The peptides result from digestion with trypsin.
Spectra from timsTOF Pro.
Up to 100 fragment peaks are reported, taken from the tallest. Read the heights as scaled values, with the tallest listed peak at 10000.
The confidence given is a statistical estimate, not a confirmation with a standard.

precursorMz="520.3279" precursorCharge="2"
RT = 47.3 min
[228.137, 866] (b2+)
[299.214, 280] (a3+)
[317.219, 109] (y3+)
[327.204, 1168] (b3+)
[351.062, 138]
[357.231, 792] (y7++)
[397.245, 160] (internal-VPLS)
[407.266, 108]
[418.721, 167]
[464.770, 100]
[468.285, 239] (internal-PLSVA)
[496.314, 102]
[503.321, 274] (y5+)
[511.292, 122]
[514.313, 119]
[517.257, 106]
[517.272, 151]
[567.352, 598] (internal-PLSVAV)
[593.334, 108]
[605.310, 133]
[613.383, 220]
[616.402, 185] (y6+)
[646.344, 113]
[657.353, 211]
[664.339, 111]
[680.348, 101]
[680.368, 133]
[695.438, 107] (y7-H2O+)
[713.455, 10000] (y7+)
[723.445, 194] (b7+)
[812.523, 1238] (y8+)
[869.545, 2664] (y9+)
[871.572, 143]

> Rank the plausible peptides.
1. [+57.0215]-IGVPLSVAVK | 0.85
2. other | 0.15

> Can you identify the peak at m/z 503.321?
The signal at m/z 503.321 corresponds to y5+, namely the last 5 residues (SVAVK), charge 1+.

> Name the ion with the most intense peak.
The identity of the m/z 713.455 peak is y7+: the last 7 residues (PLSVAVK), charge 1+.

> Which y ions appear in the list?
y3, y5, y6, y7, y8 and y9.